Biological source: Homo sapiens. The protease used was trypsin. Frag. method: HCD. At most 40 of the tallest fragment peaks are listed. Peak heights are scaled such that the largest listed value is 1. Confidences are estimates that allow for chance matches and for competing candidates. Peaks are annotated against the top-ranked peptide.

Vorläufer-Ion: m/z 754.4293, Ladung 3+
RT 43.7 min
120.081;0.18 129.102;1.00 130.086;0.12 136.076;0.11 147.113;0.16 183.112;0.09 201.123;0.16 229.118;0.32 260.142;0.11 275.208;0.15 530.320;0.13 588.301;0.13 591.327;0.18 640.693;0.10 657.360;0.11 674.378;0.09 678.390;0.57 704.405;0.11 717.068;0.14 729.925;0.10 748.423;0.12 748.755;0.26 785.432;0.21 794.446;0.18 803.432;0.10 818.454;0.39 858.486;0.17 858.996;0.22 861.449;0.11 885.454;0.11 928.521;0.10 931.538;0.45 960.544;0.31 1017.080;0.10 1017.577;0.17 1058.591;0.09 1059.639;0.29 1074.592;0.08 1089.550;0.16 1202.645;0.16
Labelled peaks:
129.102  y1-H2O
678.390  y18^3
931.538  y8
818.454  y7
229.118  b2
960.544  y17^2
1059.639  y9
748.755  precursor-NH3^3
591.327  y5
794.446  y14^2
120.081  imm(F)
1017.577  y18^2 13C
858.486  y15^2
1089.550  b10
147.113  y1
1202.645  b11
201.123  a2
275.208  y2
530.320  y9^2
130.086  y1-NH3
748.423  precursor-H2O^3
657.360  b6-NH3
704.405  y6
260.142  internal-MK
928.521  b17^2
1017.080  y18^2
640.693  y17^3
803.432  b7
729.925  y13^2
674.378  b6
1074.592  y19^2
Sequence: LDLGFKEGQTIKLNIANMKK
Estimated confidence: 0.99
PTMs: none; Monoisotopic mass: 2260.2613 Da; Precursor error: +2.1 ppm; Share of listed intensity explained: 85%; Bonds covered: 15 of 19; Species: Homo sapiens; Order not shown by the fragments: G4-F5, G8-T10, A16-N17